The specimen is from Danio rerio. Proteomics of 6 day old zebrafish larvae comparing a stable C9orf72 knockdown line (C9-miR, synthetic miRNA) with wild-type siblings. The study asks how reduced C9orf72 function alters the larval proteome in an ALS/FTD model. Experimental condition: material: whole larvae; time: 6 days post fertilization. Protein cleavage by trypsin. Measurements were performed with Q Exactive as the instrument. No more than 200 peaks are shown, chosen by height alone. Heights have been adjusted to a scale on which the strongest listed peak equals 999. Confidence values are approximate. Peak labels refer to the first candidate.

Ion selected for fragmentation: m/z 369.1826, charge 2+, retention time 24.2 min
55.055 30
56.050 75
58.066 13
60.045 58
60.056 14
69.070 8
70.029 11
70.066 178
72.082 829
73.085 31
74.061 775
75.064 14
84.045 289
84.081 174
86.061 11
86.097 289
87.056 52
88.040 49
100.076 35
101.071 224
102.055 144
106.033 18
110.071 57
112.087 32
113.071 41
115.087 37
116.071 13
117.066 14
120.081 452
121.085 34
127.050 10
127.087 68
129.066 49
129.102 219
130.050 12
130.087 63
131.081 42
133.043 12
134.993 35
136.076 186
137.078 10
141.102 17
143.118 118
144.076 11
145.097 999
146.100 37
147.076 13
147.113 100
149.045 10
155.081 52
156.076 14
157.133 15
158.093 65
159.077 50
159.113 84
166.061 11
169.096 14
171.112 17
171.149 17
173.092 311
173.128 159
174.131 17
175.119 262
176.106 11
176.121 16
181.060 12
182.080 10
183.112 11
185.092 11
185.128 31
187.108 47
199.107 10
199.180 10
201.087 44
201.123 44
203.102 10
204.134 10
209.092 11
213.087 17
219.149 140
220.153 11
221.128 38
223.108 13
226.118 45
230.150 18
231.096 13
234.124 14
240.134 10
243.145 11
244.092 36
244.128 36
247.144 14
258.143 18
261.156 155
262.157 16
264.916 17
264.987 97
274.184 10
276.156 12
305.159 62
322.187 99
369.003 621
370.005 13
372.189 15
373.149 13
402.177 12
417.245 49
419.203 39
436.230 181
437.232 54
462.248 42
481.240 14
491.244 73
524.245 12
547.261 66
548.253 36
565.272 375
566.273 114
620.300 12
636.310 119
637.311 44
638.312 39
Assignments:
a2+: 145.097
a1+: 74.061
imm. F: 120.081
y5+: 565.272
b2+: 173.092
y1+: 175.119
internal AG-CO: 101.071
y6+: 636.310
y5+ iso1: 566.273
y2+: 322.187
y5-H2O+: 547.261
y1-NH3+: 158.093
y2-NH3+: 305.159
b2-H2O+: 155.081
imm. D: 88.040
internal AG: 129.066
b3-H2O+: 226.118
y6+ iso1: 637.311
y3-H2O+: 419.203
a2+ iso1: 146.100
internal AGD: 244.092
b3+: 244.128
imm. F iso1: 121.085
imm. R-NH3: 112.087
y1+ iso1: 176.121
a1+ iso1: 75.064
Assignment: TAAGDFR
Certainty: strong, 95%
Mods: none
Precursor error: +0.3 ppm
Matched intensity: 43%
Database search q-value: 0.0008
Protein: Dishevelled segment polarity protein 3a (dvl3a, B8JMI2)
Position in protein: 583-589
Protein's organism: Danio rerio